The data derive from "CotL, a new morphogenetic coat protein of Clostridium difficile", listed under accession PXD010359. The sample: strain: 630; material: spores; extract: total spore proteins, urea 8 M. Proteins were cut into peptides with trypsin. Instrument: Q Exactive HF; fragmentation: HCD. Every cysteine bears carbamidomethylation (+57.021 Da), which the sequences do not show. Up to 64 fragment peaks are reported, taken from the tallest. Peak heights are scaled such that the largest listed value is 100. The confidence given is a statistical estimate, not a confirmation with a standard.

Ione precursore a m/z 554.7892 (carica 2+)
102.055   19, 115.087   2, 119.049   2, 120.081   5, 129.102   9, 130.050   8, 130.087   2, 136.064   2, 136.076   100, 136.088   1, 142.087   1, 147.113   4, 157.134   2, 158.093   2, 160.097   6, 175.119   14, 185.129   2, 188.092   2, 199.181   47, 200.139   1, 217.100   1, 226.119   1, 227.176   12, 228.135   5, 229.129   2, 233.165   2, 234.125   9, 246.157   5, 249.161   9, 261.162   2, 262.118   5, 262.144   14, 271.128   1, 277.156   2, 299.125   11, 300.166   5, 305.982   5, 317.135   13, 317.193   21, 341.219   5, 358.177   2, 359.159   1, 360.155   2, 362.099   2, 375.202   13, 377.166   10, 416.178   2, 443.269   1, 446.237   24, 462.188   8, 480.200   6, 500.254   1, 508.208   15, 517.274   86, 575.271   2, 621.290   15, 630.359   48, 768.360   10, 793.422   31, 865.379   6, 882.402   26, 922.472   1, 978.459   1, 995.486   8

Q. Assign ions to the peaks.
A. y1 (147.113) | y3 (377.166) | y4 (508.208) | y5 (621.290) | y6 (768.360) | y7 (882.402) | y8 (995.486) | b2 (227.176) | b3 (341.219) | y1-H2O (129.102) | y1-NH3 (130.087) | y3-H2O (359.159) | y7-NH3 (865.379) | y8-NH3 (978.459) | a2 (199.181) | int(MN(+0.98)D) (362.099) | int(LNF) (375.202) | imm F (120.081)

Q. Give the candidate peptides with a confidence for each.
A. {"LLNFLMN(+0.98)DK": 0.99}

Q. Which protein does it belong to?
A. 2-hydroxyisocaproyl-CoA dehydratase activator (hadI, Q5U925), residues 116 to 124.